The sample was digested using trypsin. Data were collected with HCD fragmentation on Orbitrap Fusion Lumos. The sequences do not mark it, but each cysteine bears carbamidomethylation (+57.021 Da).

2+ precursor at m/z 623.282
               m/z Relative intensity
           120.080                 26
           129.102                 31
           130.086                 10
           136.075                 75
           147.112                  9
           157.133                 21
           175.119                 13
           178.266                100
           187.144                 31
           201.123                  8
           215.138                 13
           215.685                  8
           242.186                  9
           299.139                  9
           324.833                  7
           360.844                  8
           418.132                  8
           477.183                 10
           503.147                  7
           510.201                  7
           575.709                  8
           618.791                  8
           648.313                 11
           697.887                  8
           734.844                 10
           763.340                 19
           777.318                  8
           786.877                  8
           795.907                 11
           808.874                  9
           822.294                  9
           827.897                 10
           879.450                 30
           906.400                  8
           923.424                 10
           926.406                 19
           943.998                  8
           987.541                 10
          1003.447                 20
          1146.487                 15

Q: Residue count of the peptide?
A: Length: 11 residues.

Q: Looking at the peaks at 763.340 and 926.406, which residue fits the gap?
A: The interval measures 163.066 and matches tyrosine (Y), residue mass 163.063.

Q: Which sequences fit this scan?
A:
* VGYYDADVMGR - 99%

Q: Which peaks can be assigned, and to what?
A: 175.119 = y1 | 648.313 = y6 | 763.340 = y7 | 926.406 = y8 | 1146.487 = y10 | 129.102 = a2 | 136.075 = Y immonium

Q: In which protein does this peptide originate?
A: Alpha-2-macroglobulin (A0A8I5NIG6, Papio anubis), residues 705 to 715 (shared; other genes: 8).

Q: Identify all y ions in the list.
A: y1, y6, y7, y8 and y10.

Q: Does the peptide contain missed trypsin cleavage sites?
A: No missed sites.